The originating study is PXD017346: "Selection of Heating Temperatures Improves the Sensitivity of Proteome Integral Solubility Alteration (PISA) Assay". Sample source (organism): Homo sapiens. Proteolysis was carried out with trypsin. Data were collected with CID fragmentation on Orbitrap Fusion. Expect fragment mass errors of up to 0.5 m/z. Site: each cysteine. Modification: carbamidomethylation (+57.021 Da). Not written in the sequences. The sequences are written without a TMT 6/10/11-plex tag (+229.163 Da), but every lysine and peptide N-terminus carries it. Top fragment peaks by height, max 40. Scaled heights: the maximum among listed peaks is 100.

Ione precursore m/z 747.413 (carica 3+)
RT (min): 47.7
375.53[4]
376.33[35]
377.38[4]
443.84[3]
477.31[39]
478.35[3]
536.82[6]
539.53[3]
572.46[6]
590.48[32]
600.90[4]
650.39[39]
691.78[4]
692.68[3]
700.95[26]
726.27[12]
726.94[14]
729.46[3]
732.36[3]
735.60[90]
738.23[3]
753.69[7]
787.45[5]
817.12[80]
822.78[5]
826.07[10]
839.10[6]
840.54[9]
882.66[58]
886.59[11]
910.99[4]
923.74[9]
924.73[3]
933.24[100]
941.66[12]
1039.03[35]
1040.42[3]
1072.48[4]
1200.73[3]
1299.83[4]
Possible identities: {"MTPEVVGEQVTSYLTK": "99%"}
Modified residues: only the fixed ones; Bond coverage: 9 of 15; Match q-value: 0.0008; Neutral mass: 2239.217 Da; Termini: one end was not made by the enzyme; Order not fixed by the main ion series: M1-V5, G7-E8, S12-Y13
Marked peaks: 933.24: b15²⁺, 735.60: b12-H2O²⁺, 817.12: b13-H2O²⁺, 882.66: b14²⁺, 650.39: b10²⁺, 477.31: y2, 376.33: y1, 590.48: y3, 700.95: b11²⁺, 726.94: y11²⁺, 941.66: y6, 886.59: b6, 826.07: b13²⁺, 840.54: y5, 923.74: y6-H2O or b15-H2O²⁺, 572.46: y3-H2O, 536.82: b8²⁺, 787.45: b5, 1072.48: b8, 1299.83: b10, 600.90: b9²⁺, 1200.73: b9, 443.84: b6²⁺, 478.35: y2 13C